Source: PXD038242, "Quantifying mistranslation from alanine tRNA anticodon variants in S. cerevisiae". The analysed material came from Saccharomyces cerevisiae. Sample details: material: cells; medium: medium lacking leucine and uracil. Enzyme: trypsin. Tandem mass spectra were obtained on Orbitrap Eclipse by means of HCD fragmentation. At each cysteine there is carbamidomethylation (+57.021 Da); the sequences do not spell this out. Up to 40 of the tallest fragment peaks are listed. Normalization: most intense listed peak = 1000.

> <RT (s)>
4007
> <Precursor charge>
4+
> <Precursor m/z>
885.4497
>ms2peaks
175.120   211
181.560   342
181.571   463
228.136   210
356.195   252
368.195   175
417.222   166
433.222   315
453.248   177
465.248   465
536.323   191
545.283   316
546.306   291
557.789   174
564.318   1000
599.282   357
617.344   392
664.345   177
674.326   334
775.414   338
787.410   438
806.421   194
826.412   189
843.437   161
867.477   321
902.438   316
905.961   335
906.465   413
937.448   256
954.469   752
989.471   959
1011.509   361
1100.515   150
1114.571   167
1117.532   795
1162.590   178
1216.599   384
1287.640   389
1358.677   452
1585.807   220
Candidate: LNQPSQSAQPPGVNVPNPQGGIAAVQSDLEQNQR (0.99)
Modified residues: none
Formula: C148H240N48O53
Calculated mass: 3537.7560 Da
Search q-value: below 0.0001
Source protein: General negative regulator of transcription subunit 1 (CDC39, P25655)
Protein's organism: Saccharomyces cerevisiae
Order taken from the database: L1-N2, S5-A8, P10-V15, P16-N17, P18-Q19, G20-I22, N32-Q33
Identified fragments:
* 564.318 = internal PPGVNV
* 989.471 = y8
* 1117.532 = y9
* 954.469 = b9
* 465.248 = internal PPGVN
* 1358.677 = y12
* 787.410 = y6
* 906.465 = y17^2 M+1
* 1287.640 = y11
* 1216.599 = y10
* 1011.509 = y19^2
* 599.282 = internal PSQSAQ
* 905.961 = y17^2
* 674.326 = y5
* 545.283 = y4
* 902.438 = y7
* 937.448 = b9-17
* 356.195 = b3
* 1585.807 = y15
* 175.120 = y1
* 228.136 = b2
* 826.412 = b8
* 453.248 = b4
* 368.195 = internal PGVN
* 417.222 = y3